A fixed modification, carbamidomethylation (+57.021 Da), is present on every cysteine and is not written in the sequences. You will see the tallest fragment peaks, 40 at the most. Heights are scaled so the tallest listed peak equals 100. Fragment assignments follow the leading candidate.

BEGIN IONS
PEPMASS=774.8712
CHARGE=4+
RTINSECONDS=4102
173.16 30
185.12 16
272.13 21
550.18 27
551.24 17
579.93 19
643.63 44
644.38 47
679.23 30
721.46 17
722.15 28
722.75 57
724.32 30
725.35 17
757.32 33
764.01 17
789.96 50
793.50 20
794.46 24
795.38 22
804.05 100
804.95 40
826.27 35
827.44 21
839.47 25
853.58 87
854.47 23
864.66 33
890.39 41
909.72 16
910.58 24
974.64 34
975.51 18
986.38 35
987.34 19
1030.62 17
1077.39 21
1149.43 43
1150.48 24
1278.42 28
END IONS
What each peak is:
mz,ion
550.18,y6
679.23,y7
826.27,y8
986.38,y9
1149.43,y10
1278.42,y11
579.93,b11++
722.75,b14++
804.05,b15++
853.58,b16++
909.72,b17++
974.64,b18++
987.34,y9 iso1
1150.48,y10 iso1
Peptide candidates:
#1 WRPPDHIGAAGLDGYVLEYCFEGSTSAK (confidence 90%)
Modified residues: only the fixed ones
Calculated monoisotopic mass: 3095.4447 Da
Mass error: +3.5 ppm
Share of listed intensity explained: 44%
Backbone bonds with an ion: 10 of 27
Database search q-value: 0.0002
Species: Homo sapiens
Order not fixed by the main ion series: W1-G11, L12-G14, G23-K28

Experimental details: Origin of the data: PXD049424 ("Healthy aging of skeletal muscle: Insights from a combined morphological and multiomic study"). Sample from Homo sapiens. Recorded for this sample: material: skeletal muscle biopsy; clinical group: healthy (no neuromuscular disorder); extract: whole tissue protein lysate, tryptic digest. Digested with trypsin. Spectra were acquired by HCD fragmentation; the instrument was Orbitrap Fusion Lumos. The fragment scans are low resolution (about ±0.5 m/z).